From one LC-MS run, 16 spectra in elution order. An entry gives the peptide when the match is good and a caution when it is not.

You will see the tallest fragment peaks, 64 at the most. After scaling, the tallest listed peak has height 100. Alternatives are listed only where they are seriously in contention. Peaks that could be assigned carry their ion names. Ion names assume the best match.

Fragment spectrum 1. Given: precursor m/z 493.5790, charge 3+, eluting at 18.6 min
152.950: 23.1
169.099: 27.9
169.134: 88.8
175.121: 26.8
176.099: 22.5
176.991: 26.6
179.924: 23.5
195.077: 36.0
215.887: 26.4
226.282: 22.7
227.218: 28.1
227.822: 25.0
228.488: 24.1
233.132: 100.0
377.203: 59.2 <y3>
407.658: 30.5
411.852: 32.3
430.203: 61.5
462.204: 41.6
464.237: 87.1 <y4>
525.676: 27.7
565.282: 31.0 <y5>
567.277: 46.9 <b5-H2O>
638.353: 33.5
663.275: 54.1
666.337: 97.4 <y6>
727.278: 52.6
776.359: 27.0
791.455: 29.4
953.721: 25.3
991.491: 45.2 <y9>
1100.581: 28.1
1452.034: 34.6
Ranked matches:
1. EETKPVETTSTEK	90%
Protein match: Uncharacterized protein (EHI_092080, C4LUX3)
Order not fixed by the main ion series: E1-K4, P5-E7, T11-K13

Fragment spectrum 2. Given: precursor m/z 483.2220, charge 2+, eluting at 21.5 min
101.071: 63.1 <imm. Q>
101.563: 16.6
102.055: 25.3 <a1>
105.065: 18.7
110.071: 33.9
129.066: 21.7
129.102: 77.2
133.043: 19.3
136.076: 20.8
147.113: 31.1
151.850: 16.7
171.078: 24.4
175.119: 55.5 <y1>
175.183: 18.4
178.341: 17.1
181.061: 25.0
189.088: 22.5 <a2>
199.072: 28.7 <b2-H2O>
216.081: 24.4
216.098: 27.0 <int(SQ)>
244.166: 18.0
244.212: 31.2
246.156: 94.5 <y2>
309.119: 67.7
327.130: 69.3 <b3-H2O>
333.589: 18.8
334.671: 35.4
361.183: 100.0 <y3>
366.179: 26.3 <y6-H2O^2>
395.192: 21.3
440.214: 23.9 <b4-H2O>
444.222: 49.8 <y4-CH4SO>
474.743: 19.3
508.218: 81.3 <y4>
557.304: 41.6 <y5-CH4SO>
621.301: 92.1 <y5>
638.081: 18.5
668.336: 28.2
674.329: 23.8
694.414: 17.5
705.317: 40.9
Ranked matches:
1. ESQLM(ox)DAR	95%
Protein match: Ras-GAP domain-containing protein (EHI_067870, C4LTY3)
Order not fixed by the main ion series: E1-Q3

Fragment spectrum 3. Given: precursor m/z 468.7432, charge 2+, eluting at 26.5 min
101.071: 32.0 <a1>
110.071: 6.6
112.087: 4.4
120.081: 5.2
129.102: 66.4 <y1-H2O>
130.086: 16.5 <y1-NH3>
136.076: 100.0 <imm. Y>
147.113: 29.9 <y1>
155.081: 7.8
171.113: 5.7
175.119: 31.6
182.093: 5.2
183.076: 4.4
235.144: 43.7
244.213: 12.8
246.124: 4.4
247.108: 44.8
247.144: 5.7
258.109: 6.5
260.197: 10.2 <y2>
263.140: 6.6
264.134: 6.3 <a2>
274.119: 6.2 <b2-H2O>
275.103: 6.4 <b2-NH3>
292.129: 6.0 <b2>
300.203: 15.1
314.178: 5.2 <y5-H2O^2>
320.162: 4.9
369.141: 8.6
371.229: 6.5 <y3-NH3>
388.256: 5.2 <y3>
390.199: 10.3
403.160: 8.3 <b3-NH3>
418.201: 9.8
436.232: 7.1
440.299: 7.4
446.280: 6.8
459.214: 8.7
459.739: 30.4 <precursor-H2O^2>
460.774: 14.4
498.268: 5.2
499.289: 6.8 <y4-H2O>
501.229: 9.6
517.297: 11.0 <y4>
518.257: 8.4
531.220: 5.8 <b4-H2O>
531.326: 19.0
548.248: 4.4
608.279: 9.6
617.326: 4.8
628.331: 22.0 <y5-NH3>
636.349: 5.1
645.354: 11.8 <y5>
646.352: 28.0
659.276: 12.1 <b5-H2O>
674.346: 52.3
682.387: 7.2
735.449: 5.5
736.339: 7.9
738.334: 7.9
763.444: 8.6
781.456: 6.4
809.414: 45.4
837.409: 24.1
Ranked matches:
1. QYQEQLK	90%
Protein match: AIG1-type G domain-containing protein (EHI_144390, C4MB60)
Order not fixed by the main ion series: Q1-Y2

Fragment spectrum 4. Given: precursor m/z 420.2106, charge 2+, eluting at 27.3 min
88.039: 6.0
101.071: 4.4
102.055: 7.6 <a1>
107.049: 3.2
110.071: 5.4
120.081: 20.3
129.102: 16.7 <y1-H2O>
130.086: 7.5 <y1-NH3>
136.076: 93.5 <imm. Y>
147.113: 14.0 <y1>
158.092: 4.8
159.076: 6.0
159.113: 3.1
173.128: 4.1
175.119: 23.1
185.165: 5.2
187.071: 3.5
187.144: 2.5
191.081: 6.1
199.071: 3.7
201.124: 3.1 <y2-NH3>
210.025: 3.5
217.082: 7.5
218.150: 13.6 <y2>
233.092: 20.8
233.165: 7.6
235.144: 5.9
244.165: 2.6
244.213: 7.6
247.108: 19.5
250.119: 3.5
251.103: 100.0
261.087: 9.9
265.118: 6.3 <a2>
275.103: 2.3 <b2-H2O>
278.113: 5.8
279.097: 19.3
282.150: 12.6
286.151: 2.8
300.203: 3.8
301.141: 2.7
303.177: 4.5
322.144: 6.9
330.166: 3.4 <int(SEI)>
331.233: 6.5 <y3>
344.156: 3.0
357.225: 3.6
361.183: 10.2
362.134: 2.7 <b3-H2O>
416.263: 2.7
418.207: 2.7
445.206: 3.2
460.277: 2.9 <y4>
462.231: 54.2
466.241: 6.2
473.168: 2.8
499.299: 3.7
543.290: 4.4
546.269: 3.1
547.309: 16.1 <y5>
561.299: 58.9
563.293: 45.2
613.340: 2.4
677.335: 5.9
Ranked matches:
1. EYSEIAK	95%
Protein match: ubiquitinyl hydrolase 1 (EHI_045440, C4LTF7)
Order not fixed by the main ion series: E1-Y2

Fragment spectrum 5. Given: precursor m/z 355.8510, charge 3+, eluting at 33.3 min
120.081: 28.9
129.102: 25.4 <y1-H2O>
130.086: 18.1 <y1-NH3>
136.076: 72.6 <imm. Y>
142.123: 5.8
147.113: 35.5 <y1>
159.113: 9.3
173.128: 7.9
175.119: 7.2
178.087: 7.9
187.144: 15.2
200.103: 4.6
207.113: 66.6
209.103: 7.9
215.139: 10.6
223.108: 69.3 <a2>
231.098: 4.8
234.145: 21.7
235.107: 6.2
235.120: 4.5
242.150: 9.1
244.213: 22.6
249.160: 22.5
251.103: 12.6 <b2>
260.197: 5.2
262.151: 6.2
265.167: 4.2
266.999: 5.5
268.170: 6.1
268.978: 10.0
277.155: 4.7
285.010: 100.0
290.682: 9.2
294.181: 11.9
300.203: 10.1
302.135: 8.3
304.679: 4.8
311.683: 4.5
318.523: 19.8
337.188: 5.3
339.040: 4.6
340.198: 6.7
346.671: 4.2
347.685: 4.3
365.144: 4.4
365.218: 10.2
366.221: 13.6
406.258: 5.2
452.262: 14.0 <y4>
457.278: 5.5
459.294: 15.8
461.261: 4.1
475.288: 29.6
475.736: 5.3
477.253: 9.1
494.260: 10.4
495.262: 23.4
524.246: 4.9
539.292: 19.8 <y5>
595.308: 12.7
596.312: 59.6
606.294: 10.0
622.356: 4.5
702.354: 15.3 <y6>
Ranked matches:
1. SYLYSPHAK	90%
Order not fixed by the main ion series: S1-Y2, P6-A8

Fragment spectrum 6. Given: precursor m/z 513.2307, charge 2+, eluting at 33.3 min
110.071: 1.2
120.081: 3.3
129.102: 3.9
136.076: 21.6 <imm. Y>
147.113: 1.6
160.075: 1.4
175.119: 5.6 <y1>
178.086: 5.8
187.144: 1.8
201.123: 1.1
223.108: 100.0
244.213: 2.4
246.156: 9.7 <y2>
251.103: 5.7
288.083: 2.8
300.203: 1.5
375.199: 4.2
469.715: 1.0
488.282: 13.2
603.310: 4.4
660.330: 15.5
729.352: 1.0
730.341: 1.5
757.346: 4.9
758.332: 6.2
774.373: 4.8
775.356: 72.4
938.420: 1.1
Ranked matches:
1. DKEEYDAR	25%
Probable co-eluting peptide: SYNGDLEAR, 2+, precursor 512.74. Ions: 251.103 is b2; 375.199 is y3; 488.282 is y4; 603.310 is y5; 660.330 is y6; 774.373 is y7

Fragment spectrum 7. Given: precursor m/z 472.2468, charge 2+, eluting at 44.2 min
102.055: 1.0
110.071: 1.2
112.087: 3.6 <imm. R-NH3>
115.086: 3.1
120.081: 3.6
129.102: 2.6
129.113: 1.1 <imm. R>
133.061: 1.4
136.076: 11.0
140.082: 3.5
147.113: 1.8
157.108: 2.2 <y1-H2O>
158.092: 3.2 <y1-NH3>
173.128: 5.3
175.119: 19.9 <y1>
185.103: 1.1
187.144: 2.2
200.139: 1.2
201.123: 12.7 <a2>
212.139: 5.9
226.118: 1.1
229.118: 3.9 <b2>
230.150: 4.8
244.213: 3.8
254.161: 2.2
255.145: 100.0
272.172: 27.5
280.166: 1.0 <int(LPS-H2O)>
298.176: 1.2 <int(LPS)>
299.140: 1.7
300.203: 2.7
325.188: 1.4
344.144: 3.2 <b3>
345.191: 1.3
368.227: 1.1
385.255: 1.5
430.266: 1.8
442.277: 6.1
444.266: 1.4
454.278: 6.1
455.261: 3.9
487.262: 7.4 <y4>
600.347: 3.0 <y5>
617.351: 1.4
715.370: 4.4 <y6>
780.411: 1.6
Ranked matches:
1. DLDLPSQR	70%

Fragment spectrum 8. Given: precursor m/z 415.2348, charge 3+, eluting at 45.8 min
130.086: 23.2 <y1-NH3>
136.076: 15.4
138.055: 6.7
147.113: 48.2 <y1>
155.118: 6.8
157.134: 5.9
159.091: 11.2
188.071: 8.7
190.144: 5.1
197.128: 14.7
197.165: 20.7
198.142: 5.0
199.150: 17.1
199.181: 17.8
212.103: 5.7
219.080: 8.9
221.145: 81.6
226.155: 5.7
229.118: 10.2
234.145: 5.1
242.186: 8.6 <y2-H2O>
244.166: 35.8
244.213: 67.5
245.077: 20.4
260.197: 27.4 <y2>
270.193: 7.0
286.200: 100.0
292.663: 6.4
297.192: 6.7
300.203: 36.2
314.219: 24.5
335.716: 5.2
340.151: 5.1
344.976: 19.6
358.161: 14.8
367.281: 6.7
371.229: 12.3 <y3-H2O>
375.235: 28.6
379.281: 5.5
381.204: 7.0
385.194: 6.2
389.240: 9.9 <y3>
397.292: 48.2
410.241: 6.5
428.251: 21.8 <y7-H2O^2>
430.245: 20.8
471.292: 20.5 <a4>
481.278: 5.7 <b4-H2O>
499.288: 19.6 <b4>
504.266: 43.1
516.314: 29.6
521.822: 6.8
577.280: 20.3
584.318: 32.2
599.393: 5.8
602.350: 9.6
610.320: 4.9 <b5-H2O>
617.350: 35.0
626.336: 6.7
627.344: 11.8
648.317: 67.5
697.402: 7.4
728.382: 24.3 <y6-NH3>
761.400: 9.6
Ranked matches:
1. ELQKEINEIK	75%

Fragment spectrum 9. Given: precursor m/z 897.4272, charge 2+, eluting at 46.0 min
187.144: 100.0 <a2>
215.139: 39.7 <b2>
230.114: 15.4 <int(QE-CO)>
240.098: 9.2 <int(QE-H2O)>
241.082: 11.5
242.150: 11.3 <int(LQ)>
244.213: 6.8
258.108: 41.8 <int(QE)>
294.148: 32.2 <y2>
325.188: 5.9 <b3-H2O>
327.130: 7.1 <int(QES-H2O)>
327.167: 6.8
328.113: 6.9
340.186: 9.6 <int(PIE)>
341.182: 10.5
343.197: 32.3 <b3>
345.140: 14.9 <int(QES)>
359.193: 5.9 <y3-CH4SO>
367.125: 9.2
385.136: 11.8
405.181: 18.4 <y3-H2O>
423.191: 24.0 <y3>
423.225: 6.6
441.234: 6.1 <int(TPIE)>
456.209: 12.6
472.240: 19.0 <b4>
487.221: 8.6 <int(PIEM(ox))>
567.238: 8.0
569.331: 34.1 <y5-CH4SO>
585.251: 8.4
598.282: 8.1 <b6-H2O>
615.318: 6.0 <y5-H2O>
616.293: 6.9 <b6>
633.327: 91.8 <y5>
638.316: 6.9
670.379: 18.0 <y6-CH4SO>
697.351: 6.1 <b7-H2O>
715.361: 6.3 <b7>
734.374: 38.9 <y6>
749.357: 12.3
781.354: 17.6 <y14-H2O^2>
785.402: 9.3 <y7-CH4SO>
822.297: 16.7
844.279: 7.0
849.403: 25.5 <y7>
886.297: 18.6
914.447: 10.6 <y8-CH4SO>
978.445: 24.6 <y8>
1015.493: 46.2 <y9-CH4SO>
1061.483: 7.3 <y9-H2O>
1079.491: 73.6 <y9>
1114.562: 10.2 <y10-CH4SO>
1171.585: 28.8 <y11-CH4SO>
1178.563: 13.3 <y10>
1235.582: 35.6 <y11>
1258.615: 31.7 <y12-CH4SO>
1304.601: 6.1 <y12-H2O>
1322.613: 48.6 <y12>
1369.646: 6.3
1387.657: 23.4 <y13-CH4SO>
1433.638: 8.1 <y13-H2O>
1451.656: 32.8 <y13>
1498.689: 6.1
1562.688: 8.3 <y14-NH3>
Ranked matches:
1. TLQESGVTEDTPIEM(ox)K	99%
Protein match: Steroid 5-alpha reductase, putative (EHI_076870, C4M2S8)
Order not fixed by the main ion series: T1-L2, P12-I13, M15-K16

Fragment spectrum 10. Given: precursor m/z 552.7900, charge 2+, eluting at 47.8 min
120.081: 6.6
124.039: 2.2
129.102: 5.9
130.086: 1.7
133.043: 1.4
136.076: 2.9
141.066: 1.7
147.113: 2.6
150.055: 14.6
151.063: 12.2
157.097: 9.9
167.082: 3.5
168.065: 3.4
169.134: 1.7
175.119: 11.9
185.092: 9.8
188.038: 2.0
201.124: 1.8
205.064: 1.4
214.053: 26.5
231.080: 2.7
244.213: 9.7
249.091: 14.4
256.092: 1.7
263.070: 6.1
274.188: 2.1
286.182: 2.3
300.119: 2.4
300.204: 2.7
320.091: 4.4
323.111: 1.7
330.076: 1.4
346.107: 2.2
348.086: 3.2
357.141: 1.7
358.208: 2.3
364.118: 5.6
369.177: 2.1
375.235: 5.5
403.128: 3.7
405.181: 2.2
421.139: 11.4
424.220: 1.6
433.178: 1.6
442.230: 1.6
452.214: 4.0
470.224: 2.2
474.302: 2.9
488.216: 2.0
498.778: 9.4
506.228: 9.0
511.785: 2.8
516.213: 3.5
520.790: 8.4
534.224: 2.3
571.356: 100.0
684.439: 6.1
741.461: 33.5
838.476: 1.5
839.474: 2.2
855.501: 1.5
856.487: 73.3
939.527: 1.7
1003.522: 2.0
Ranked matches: not identified

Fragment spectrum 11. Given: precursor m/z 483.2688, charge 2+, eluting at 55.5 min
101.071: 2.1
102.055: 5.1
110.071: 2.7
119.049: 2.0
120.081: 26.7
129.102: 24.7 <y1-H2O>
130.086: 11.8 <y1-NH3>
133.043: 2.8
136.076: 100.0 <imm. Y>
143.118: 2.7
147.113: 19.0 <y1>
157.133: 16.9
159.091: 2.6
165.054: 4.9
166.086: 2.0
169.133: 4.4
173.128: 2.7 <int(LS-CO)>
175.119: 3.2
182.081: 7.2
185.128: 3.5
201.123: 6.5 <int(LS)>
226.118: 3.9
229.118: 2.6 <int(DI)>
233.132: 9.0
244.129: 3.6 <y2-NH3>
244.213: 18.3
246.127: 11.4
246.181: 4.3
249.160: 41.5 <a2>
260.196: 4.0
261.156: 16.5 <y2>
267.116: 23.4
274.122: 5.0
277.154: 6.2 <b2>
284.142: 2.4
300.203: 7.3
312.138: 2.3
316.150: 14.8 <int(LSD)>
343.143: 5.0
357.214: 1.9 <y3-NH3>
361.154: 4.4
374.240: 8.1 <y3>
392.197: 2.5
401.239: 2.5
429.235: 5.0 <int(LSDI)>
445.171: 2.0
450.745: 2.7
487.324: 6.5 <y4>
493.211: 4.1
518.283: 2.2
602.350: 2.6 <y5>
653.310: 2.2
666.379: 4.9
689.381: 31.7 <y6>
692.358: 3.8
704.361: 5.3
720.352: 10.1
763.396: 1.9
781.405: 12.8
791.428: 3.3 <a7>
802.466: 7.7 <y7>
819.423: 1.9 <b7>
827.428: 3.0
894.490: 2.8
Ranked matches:
1. YLSDILNK	99%
Protein match: C2 NT-type domain-containing protein (EHI_169670, C4M8U8)
Order not fixed by the main ion series: none

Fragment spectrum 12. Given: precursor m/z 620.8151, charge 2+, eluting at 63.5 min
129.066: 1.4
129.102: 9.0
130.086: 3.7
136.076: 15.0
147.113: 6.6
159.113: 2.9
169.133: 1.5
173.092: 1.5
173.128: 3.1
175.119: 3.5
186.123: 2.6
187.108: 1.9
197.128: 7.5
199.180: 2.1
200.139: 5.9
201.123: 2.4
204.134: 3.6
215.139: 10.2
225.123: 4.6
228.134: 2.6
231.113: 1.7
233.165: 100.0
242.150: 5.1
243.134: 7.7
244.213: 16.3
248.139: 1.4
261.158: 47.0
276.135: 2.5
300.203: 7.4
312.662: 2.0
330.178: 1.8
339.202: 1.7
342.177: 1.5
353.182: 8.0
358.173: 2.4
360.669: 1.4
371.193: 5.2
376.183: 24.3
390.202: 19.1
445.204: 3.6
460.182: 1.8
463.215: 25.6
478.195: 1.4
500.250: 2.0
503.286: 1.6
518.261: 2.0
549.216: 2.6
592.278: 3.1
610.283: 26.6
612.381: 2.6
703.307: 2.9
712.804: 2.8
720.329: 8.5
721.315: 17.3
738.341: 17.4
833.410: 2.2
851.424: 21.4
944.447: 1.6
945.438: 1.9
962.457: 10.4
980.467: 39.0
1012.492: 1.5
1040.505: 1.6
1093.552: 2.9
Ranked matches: no reliable match

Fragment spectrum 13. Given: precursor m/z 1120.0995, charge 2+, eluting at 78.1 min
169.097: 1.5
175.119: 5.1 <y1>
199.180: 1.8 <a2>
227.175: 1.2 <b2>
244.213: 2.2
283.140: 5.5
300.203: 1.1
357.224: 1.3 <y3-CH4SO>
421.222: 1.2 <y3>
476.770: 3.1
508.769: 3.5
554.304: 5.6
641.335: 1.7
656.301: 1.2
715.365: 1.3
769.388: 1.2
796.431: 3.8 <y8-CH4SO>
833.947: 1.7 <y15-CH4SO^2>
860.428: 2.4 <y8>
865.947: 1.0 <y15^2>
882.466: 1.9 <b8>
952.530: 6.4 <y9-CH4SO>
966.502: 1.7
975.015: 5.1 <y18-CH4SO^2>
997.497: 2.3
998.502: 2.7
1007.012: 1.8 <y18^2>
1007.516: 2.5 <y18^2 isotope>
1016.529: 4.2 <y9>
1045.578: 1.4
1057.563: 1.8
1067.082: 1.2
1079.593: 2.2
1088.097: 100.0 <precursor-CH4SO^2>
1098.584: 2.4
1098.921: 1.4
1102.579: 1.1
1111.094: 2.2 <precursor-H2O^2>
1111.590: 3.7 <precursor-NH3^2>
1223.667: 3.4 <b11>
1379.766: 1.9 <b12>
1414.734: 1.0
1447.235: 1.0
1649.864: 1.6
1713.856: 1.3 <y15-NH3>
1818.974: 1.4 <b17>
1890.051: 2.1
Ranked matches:
1. ILPANPFEILDRPGVGEVM(ox)R	90%
Order not fixed by the main ion series: P3-N5, P6-E8, I9-D11, P13-E17, V18-M19

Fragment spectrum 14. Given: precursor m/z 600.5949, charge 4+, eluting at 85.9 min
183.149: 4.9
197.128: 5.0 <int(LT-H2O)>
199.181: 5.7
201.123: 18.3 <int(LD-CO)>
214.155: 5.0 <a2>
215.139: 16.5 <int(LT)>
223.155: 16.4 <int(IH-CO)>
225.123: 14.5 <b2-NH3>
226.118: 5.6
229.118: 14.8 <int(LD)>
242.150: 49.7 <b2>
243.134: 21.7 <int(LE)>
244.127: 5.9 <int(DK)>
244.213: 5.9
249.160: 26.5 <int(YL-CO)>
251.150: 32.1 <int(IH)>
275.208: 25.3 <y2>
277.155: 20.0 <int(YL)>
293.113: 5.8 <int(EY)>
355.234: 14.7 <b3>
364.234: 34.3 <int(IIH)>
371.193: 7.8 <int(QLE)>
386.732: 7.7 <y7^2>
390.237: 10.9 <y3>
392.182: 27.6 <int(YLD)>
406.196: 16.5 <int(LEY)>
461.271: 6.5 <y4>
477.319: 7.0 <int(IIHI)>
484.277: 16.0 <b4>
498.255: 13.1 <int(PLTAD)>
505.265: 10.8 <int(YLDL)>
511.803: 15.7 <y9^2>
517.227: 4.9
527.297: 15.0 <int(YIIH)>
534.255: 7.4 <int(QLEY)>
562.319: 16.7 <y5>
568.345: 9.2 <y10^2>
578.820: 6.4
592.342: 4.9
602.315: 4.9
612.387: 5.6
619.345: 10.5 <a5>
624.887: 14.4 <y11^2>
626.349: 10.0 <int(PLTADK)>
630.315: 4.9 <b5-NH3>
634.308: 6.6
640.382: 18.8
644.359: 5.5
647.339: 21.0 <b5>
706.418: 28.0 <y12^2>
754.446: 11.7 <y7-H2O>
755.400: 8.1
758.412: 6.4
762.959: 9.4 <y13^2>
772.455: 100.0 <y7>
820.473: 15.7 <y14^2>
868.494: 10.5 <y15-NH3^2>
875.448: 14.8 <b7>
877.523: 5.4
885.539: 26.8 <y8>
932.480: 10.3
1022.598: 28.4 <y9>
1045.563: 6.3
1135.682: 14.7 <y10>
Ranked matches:
1. LQLEYLDLYIIHIPLTADKK	99%
Order not fixed by the main ion series: L1-Q2, P14-L15

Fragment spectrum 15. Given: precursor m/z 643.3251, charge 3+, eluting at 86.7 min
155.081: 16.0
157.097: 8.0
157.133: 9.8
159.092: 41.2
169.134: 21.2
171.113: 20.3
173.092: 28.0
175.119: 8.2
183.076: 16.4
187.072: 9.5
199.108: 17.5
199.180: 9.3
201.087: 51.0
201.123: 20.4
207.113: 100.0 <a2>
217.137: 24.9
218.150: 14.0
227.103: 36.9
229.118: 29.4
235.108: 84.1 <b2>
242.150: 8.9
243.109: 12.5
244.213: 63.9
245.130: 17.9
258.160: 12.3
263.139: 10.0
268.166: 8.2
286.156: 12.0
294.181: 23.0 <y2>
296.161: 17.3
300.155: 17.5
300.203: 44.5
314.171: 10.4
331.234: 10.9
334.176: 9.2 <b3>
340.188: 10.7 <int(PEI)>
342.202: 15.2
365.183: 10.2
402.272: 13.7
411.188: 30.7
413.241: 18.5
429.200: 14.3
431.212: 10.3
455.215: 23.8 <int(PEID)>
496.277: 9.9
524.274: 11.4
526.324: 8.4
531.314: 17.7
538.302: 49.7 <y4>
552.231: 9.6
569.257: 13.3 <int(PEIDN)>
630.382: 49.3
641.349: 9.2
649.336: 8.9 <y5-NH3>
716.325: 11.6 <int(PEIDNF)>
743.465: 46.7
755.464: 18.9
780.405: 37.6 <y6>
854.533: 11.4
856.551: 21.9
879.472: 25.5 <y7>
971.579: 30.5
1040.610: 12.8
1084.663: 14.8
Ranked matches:
1. SFVPEIDNFVNQPFFK	90%
Protein match: Sulfotransferase (EHI_140740, C4M3P6)
Order not fixed by the main ion series: S1-F2, P4-F9, N11-Q12, P13-F14, F15-K16

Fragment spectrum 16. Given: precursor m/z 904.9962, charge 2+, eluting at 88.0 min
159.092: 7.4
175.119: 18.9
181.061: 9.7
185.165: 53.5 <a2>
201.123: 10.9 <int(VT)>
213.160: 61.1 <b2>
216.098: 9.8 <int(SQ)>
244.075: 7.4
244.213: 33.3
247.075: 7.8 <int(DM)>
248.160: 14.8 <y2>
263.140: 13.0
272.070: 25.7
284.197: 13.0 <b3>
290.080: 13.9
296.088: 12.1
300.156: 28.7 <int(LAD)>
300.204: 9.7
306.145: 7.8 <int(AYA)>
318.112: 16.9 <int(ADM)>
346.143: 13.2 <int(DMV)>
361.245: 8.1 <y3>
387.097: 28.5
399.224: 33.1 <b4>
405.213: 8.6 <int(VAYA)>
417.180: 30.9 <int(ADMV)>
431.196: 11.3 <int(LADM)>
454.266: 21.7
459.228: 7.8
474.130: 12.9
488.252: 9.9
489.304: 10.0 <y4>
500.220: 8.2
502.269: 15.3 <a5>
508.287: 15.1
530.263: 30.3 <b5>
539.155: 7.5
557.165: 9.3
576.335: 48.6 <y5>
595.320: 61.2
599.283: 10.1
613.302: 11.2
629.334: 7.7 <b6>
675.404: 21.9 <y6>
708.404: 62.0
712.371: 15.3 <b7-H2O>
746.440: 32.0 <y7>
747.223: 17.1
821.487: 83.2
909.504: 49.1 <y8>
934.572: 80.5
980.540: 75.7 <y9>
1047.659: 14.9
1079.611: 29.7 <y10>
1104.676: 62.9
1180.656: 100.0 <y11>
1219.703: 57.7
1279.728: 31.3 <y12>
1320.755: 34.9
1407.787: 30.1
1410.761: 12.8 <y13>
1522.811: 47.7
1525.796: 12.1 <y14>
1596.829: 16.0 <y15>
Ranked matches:
1. VLADMVTVAYAVSQITK	99%
Protein match: Phosphoglucomutase (PGM, O15820)
Order not fixed by the main ion series: V1-L2, T16-K17

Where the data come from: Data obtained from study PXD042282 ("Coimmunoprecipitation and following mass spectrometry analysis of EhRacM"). The sample material stems from Entamoeba histolytica HM-1:IMSS. Sample conditions: strain: HM-1:IMSS; material: trophozoites; genotype: empty vector (pEhEx-HA mock); treatment: DSP crosslinking; medium: BIS medium; extract: anti-HA co-immunoprecipitation eluate. The peptides result from digestion with trypsin. The mass spectrometer was Orbitrap Fusion Lumos.